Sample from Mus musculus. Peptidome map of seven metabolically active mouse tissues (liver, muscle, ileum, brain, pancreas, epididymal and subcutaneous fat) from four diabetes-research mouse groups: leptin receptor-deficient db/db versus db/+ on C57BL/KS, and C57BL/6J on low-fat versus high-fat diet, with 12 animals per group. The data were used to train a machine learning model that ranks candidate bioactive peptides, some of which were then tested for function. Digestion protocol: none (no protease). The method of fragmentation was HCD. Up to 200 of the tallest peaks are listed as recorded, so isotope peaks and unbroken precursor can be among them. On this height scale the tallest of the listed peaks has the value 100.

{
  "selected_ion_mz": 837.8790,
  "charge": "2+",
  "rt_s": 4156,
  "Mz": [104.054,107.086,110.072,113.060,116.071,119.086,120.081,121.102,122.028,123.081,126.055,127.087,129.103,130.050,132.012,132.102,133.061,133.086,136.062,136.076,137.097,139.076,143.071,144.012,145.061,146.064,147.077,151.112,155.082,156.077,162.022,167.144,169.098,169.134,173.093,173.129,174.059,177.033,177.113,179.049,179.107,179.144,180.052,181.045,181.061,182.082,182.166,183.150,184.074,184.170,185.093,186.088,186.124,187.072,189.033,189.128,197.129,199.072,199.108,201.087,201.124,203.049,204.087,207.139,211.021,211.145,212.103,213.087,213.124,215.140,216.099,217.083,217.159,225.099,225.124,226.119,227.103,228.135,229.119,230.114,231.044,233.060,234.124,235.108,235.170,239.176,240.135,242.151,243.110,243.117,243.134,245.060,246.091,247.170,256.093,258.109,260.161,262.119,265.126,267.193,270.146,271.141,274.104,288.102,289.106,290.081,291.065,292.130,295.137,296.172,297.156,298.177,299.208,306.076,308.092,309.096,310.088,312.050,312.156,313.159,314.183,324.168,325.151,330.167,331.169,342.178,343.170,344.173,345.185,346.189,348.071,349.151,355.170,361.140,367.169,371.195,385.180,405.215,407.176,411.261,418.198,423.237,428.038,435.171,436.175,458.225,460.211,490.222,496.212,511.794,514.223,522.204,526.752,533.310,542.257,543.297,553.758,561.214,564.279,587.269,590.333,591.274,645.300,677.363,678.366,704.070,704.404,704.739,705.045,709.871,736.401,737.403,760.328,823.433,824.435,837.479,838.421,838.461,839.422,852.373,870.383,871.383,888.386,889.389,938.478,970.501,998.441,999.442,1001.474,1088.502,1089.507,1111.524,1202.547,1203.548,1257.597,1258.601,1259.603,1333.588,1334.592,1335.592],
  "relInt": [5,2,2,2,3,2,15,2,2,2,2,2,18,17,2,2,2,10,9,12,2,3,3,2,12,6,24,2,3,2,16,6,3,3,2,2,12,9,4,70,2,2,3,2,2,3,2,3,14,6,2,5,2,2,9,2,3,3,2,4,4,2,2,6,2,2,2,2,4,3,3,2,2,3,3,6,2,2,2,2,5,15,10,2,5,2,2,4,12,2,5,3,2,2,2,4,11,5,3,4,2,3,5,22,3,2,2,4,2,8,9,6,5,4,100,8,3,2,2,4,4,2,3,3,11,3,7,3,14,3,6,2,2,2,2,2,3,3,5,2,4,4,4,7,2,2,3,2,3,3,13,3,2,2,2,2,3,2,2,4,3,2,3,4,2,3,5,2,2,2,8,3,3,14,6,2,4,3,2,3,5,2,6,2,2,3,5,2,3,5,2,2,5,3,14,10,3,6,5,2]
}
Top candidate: ANGVMNSLQDRYGSY
How sure: 90%
Formula: C70H107N21O25S
Monoisotopic mass: 1673.7468 Da
Protein match: ADP-ribosylation factor GTPase-activating protein 2 (Arfgap2, Q99K28)
Measured neutral mass: 1673.743 Da
Order taken from the database: A1-N2, R11-S14
Assigned peaks: y1 = 182.082, y5 = 645.300, y6 = 760.328, y7 = 888.386, y8 = 1001.474, y9 = 1088.502, y10 = 1202.547, y11 = 1333.588, b2 = 186.088, b3 = 243.110, b4 = 342.178, y7-H2O = 870.383, b3-H2O = 225.099, b4-H2O = 324.168, b4-NH3 = 325.151, a4 = 314.183, imm(M) = 104.054, imm(Y) = 136.076, y7-H2O M+1 = 871.383, y7 M+1 = 889.389, y9 M+1 = 1089.507, y10 M+1 = 1203.548, y11 M+1 = 1334.592, y11 M+2 = 1335.592